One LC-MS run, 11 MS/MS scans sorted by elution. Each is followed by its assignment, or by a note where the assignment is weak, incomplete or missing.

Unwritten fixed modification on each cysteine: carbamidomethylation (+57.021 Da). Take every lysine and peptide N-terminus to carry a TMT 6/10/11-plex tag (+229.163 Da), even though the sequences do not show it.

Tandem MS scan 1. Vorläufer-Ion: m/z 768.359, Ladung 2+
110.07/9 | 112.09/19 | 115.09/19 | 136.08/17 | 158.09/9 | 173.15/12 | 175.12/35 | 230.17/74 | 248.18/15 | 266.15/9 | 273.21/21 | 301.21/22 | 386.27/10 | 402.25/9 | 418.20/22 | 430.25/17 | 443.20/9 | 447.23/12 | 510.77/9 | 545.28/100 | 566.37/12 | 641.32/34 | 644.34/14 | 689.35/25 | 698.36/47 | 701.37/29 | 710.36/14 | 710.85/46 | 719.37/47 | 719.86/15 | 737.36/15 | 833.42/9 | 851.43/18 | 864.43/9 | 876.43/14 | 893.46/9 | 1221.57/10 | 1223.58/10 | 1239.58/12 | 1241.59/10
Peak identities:
mz,ion
175.12,y1 +R
301.21,b1 +A
430.25,b2 +E
545.28,b3 +D
644.34,b4 +V
701.37,b5 +G
864.43,b6 +Y
510.77,b7++ +R
158.09,y1-NH3
418.20,y4-H3PO4
893.46,y8-H3PO4
447.23,y8-H3PO4++
273.21,a1
402.25,a2
719.37,parent-H3PO4++
112.09,R-NH3 immonium
136.08,Y immonium
230.17,whole tag
Candidate sequences: {"AEDVGYRSSS[Phospho]R": "50%", "AEDVGYRS[Phospho]SSR": "30%", "AEDVGYRSS[Phospho]SR": "20%"}

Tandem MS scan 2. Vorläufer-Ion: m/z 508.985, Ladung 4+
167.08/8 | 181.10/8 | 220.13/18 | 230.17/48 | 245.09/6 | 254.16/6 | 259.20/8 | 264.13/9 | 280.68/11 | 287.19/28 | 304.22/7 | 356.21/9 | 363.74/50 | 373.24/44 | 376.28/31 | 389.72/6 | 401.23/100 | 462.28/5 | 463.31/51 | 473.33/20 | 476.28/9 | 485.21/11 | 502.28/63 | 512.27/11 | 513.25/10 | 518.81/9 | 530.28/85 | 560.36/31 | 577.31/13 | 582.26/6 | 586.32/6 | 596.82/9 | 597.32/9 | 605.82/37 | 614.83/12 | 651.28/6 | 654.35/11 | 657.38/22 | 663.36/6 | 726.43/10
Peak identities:
mz,ion
376.28,y1 +K
463.31,y2 +S
560.36,y3 +P
280.68,y3++
287.19,b1 +G
401.23,b2 +N
530.28,b3 +E
726.43,y5-H3PO4
512.27,b3-H2O
513.25,b3-NH3
259.20,a1
373.24,a2
502.28,a3
230.17,whole tag
Candidate sequences: {"GNEPGSDRS[Phospho]PS[Phospho]PSK": "60%", "GNEPGS[Phospho]DRSPS[Phospho]PSK": "20%", "GNEPGS[Phospho]DRS[Phospho]PSPSK": "20%"}

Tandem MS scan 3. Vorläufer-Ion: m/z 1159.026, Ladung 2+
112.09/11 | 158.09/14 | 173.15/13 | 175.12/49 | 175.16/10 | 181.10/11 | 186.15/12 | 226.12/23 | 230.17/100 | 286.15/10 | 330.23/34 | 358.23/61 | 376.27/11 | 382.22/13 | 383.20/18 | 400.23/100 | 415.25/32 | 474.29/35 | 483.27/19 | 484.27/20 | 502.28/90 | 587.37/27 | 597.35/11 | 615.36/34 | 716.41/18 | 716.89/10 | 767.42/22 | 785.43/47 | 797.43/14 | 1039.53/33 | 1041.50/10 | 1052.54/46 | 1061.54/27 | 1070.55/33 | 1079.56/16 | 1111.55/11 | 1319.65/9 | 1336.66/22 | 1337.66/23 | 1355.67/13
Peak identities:
mz,ion
175.12,y1 +R
400.23,y3 +PQ
358.23,b1 +Q
415.25,b2 +G
502.28,b3 +S
615.36,b4 +I
716.41,b5 +T
158.09,y1-NH3
286.15,y2-NH3
382.22,y3-H2O
383.20,y3-NH3
483.27,y4-H3PO4
797.43,y7-H3PO4
1111.55,y10-H3PO4
1336.66,y12-H3PO4
484.27,b3-H2O
597.35,b4-H2O
785.43,b6-H3PO4
330.23,a1
474.29,a3
587.37,a4
226.12,PQ internal
112.09,R-NH3 immonium
230.17,whole tag
1337.66,y12-H3PO4 isotope
Candidate sequences: {"QGSITS[Phospho]PQANEQSVT[Phospho]PQR": "98%"}
Elemental formula: C86[13C]4H152N27[15N]O39P2

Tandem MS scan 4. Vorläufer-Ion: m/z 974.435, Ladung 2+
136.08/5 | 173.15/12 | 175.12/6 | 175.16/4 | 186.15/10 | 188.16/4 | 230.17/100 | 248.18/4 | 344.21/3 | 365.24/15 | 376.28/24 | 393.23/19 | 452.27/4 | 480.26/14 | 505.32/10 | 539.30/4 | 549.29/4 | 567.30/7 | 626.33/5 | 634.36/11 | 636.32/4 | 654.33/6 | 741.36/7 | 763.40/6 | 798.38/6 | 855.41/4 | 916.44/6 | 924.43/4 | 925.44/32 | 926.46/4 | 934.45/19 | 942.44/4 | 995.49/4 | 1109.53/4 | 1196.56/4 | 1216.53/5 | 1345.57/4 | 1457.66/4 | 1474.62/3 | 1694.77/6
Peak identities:
mz,ion
376.28,y1 +K
505.32,y2 +E
634.36,y3 +E
763.40,y4 +E
926.46,y5 +Y
393.23,b1 +Y
480.26,b2 +S
567.30,b3 +S
654.33,b4 +S
741.36,b5 +S
798.38,b6 +G
855.41,b7 +G
995.49,y6-H3PO4
1109.53,y8-H3PO4
1196.56,y9-H3PO4
1457.66,y12-H3PO4
549.29,b3-H2O
636.32,b4-H2O
924.43,b8-H3PO4
1216.53,b10-H3PO4
1345.57,b11-H3PO4
1474.62,b12-H3PO4
365.24,a1
452.27,a2
539.30,a3
626.33,a4
925.44,parent-H3PO4++
136.08,Y immonium
230.17,whole tag
Candidate sequences: {"YSSSSGGS[Phospho]YEEEK": "99%"}
Elemental formula: C74[13C]8H125N16[15N]2O34P

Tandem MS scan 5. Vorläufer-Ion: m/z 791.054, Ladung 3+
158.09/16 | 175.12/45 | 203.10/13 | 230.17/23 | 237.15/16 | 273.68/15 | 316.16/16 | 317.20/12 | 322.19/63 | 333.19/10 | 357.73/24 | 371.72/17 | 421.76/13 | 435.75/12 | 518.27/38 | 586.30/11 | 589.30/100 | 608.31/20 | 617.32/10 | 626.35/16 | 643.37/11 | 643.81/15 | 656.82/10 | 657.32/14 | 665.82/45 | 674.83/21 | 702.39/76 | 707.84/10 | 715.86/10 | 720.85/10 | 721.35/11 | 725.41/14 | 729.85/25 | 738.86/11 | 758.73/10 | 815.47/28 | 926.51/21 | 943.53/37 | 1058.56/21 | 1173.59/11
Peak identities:
mz,ion
175.12,y1 +R
333.19,y3 +SA
518.27,y5 +GQ
589.30,y6 +A
702.39,y7 +I
815.47,y8 +L
943.53,y9 +Q
1058.56,y10 +D
1173.59,y11 +D
317.20,b1 +S
237.15,b2++ +R
158.09,y1-NH3
316.16,y3-NH3
926.51,y9-NH3
643.37,b4-H3PO4
322.19,b4-H3PO4++
371.72,b5-H3PO4++
435.75,b6-H3PO4++
608.31,b9-H3PO4++
665.82,b10-H3PO4++
729.85,b11-H3PO4++
230.17,whole tag
Candidate sequences: {"SRTS[Phospho]VQTEDDQLIAGQSAR": "80%", "SRT[Phospho]SVQTEDDQLIAGQSAR": "15%"}

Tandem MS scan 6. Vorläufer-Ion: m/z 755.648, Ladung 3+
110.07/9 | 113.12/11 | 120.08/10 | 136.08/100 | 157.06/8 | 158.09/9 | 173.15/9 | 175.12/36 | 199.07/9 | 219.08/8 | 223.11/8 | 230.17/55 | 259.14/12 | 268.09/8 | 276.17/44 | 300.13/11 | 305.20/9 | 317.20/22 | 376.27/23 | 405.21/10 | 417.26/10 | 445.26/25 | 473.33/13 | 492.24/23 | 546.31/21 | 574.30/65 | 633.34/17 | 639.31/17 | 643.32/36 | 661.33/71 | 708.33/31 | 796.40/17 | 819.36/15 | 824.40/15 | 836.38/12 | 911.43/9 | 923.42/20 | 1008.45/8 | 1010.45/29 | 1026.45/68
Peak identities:
mz,ion
175.12,y1 +R
276.17,y2 +T
405.21,y3 +E
492.24,y4 +S
639.31,y5 +F
317.20,b1 +S
445.26,b2 +Q
574.30,b3 +E
661.33,b4 +S
824.40,b5 +Y
911.43,b6 +S
1026.45,b7 +D
158.09,y1-NH3
259.14,y2-NH3
708.33,y6-H3PO4
836.38,y7-H3PO4
923.42,y8-H3PO4
1010.45,y9-H3PO4
643.32,b4-H2O
1008.45,b7-H2O
417.26,a2
546.31,a3
633.34,a4
796.40,a5
219.08,MS internal
120.08,F immonium
136.08,Y immonium
230.17,whole tag
Candidate sequences: {"SQESYSDMSSQS[Phospho]FSETR": "98%"}
Elemental formula: C86[13C]4H139N23[15N]O40PS

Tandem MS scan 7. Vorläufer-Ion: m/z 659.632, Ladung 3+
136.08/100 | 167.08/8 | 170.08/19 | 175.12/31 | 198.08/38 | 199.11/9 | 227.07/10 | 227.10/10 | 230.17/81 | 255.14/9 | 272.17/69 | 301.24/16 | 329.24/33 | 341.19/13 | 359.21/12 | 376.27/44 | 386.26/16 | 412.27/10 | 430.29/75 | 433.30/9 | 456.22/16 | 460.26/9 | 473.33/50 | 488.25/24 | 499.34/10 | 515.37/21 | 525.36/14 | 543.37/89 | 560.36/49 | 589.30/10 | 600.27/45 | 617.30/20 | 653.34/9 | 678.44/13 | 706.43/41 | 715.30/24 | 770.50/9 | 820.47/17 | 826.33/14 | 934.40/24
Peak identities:
mz,ion
175.12,y1 +R
272.17,y2 +P
329.24,b1 +V
430.29,b2 +T
543.37,b3 +L
706.43,b4 +Y
820.47,b5 +N
255.14,y2-NH3
341.19,y3-H3PO4
456.22,y4-H3PO4
600.27,y6-H3PO4
715.30,y7-H3PO4
412.27,b2-H2O
525.36,b3-H2O
301.24,a1
515.37,a3
678.44,a4
136.08,Y immonium
230.17,whole tag
Candidate sequences: {"VTLYNTDQDGSDS[Phospho]PR": "99%"}
Elemental formula: C76[13C]4H127N21[15N]O34P
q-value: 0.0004

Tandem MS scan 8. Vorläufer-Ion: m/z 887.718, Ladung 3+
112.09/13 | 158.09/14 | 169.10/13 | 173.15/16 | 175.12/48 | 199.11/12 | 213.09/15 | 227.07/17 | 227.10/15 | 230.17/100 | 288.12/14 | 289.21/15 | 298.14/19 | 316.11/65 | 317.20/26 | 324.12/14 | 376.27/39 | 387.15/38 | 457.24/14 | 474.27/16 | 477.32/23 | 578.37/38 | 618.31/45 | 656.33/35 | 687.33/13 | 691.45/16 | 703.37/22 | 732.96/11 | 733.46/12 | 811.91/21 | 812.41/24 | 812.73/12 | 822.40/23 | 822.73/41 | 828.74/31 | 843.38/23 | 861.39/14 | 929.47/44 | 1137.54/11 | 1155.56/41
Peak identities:
mz,ion
175.12,y1 +R
474.27,y4 +PTT
703.37,y7 +AAS
929.47,y9 +PE
1155.56,y11 +PE
656.33,y12++ +R
811.91,y15++ +PVD
317.20,b1 +S
618.31,b3 +WD
158.09,y1-NH3
457.24,y4-NH3
687.33,b4-H3PO4
289.21,a1
298.14,PEA internal
112.09,R-NH3 immonium
230.17,whole tag
812.41,y15++ isotope
Candidate sequences: {"SWDS[Phospho]SS[Phospho]PVDRPEPEAASPTTR": "45%", "SWDSS[Phospho]S[Phospho]PVDRPEPEAASPTTR": "40%", "SWDS[Phospho]S[Phospho]SPVDRPEPEAASPTTR": "15%"}

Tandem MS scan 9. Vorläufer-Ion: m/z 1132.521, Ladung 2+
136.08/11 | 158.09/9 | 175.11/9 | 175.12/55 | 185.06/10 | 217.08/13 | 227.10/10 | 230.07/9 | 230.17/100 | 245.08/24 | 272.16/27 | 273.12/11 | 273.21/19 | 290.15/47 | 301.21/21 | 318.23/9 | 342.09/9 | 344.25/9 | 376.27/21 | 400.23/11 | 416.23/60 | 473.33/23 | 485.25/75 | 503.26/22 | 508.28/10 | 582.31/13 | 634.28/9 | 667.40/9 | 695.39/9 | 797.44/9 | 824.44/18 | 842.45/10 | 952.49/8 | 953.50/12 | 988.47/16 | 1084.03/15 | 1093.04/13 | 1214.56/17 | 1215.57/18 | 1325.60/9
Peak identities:
mz,ion
175.12,y1 +R
290.15,y2 +D
634.28,y5 +TQD
988.47,y9
1214.56,y11 +PE
301.21,b1 +A
416.23,b2 +D
158.09,y1-NH3
273.12,y2-NH3
1325.60,y12-NH3
485.25,b3-H3PO4
582.31,b4-H3PO4
695.39,b5-H3PO4
824.44,b6-H3PO4
952.49,b7-H3PO4
273.21,a1
227.10,PE internal
230.17,whole tag
1215.57,y11 isotope
Candidate sequences: {"ADS[Phospho]PLEQPEGSPLTQDDR": "99%"}
Elemental formula: C88[13C]4H148N24[15N]O39P
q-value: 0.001

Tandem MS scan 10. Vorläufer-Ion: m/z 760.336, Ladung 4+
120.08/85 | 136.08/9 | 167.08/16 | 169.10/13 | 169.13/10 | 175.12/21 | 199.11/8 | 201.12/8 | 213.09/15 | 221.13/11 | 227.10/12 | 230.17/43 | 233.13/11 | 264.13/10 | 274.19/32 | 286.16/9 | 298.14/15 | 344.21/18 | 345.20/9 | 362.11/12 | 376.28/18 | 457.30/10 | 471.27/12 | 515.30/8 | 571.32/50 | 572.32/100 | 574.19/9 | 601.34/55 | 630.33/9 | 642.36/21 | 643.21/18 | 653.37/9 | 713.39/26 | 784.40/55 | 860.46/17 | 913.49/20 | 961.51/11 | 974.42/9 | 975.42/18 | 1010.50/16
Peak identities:
mz,ion
175.12,y1 +R
274.19,y2 +V
571.32,y5 +PAE
286.16,y5++
642.36,y6 +A
713.39,y7 +A
860.46,y8 +F
961.51,y9 +T
344.21,b1 +N
457.30,b2 +L
572.32,b3 +D
784.40,b5 +PD
1010.50,b7 +PE
169.10,AP internal
199.11,PT internal
213.09,DP internal
227.10,PE internal
298.14,PAE internal
362.11,PPS[Phospho] internal
574.19,PPS[Phospho]PD internal
120.08,F immonium
230.17,whole tag
Candidate sequences: {"NLDPDPEPPS[Phospho]PDS[Phospho]PTETFAAPAEVR": "75%", "NLDPDPEPPSPDS[Phospho]PT[Phospho]ETFAAPAEVR": "10%", "NLDPDPEPPS[Phospho]PDSPT[Phospho]ETFAAPAEVR": "10%"}

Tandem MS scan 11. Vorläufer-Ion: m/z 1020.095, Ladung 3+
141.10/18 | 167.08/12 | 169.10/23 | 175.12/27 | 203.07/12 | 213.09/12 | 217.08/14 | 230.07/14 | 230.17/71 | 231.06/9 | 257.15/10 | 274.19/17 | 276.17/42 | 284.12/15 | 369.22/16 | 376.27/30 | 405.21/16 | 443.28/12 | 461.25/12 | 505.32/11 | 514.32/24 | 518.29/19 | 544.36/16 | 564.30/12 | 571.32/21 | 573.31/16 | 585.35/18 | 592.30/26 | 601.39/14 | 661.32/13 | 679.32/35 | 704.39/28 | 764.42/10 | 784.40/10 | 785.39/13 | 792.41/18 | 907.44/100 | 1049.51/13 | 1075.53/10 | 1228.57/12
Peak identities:
mz,ion
175.12,y1 +R
276.17,y2 +T
405.21,y3 +E
518.29,y4 +L
704.39,y6 +SV
1049.51,y9 +TED
461.25,b3 +SGS
592.30,b4 +M
679.32,b5 +S
792.41,b6 +L
907.44,b7 +D
1075.53,b9 +PA
661.32,b5-H2O
564.30,a4
764.42,a6
141.10,PA-CO internal
169.10,PA internal
203.07,DS internal
213.09,DP internal
284.12,DPA internal
230.17,whole tag
Candidate sequences: {"SGSMSLDPAVADGS[Phospho]ES[Phospho]ETEDSVLETR": "85%"}
Elemental formula: C114[13C]4H195N30[15N]O57P2S
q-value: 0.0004

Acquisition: The sample was sourced from Homo sapiens. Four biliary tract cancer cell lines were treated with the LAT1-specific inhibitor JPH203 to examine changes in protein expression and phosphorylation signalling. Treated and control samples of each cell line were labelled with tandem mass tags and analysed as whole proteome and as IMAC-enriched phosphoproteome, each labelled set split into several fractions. The sample: strain: KKU-055; material: biliary tract cancer cells; extract: IMAC phosphopeptide enrichment. For digestion, trypsin was used. Measurements were performed with Q Exactive as the instrument.